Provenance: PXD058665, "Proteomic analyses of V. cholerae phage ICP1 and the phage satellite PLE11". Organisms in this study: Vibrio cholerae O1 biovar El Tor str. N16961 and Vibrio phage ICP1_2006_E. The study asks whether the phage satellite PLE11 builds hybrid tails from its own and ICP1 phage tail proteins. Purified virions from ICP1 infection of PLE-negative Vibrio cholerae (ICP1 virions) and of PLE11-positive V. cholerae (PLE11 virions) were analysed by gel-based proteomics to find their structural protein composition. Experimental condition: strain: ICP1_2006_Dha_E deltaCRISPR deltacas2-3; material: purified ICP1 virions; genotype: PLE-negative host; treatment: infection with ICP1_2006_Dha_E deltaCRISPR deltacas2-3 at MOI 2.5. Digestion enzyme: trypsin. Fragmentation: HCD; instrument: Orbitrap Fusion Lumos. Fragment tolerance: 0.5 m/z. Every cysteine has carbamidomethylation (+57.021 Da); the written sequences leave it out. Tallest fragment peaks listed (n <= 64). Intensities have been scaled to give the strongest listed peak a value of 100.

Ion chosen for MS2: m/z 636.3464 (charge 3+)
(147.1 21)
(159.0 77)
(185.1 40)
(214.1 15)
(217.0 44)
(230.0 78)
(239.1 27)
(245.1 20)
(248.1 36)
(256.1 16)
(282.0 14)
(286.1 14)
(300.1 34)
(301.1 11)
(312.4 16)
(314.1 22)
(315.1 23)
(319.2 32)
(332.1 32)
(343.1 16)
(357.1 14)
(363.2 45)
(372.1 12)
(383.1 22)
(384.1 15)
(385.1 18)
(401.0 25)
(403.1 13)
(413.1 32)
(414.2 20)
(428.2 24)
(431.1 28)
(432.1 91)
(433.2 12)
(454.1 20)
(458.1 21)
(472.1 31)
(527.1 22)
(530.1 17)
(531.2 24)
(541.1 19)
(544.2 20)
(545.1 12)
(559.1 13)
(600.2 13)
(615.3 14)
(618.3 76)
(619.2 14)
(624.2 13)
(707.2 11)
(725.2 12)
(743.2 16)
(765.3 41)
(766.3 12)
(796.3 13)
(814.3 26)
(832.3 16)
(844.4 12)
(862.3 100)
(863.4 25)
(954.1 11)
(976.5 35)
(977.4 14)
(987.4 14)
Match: TGAIN[Deamidated]TTTAVNPFSVLATK - 0.95
Modifications: deamidation on N5
Theoretical neutral mass: 1906.0048 Da
Mass error: +6.6 ppm
Share of listed intensity explained: 50%
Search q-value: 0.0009
Source protein: Putative major head protein (ORF122, F1D1E5)
Position in protein: 169-187
Measured neutral mass: 1906.017 Da
Interpreted peaks: {"147.1": "y1", "159.0": "b2", "230.0": "b3", "248.1": "y2", "319.2": "y3", "343.1": "b4", "432.1": "y4", "433.2": "y4 isotope", "458.1": "b5", "531.2": "y5", "541.1": "b6-H2O", "559.1": "b6", "600.2": "y6-H2O", "618.3": "y6", "619.2": "y6 isotope", "624.2": "y12(2+)", "725.2": "y14(2+)", "765.3": "y7", "766.3": "y7 isotope", "832.3": "b9", "844.4": "y8-H2O", "862.3": "y8", "863.4": "y8 isotope", "976.5": "y9", "977.4": "y9 isotope"}